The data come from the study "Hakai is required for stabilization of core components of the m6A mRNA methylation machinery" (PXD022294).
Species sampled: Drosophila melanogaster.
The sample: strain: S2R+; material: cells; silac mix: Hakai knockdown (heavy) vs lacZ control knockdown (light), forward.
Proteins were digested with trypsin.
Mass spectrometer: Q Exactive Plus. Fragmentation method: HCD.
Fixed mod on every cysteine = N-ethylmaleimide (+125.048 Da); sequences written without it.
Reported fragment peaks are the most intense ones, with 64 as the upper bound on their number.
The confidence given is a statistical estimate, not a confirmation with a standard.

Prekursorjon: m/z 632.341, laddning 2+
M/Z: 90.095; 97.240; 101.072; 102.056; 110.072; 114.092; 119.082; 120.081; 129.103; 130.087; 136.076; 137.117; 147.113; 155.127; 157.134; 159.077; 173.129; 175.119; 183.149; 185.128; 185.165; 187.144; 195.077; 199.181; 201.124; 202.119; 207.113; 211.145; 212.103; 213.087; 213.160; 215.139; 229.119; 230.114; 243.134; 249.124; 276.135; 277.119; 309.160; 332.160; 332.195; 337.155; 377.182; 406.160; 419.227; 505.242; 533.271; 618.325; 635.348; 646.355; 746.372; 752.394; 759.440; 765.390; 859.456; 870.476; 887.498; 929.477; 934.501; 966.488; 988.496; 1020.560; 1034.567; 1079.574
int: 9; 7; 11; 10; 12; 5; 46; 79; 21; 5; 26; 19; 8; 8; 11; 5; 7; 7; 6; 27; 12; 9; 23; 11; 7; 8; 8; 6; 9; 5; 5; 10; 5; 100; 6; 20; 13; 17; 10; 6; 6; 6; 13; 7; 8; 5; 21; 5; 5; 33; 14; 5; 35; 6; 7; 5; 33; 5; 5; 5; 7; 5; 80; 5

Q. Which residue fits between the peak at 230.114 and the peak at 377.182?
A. With a residue mass of 147.068, phenylalanine (F) matches the gap of 147.068.

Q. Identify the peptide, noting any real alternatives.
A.
1) TQFQLLNSFR[Label:13C(6)15N(4)] - 0.99

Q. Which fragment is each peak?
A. 185.128 -> y1, 332.195 -> y2, 419.227 -> y3, 533.271 -> y4, 646.355 -> y5, 759.440 -> y6, 887.498 -> y7, 1034.567 -> y8, 230.114 -> b2, 377.182 -> b3, 505.242 -> b4, 618.325 -> b5, 870.476 -> y7-NH3, 212.103 -> b2-H2O, 213.087 -> b2-NH3, 202.119 -> a2, 276.135 -> internal QF, 101.072 -> imm. Q, 120.081 -> imm. F

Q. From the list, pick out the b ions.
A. b2, b3, b4 and b5.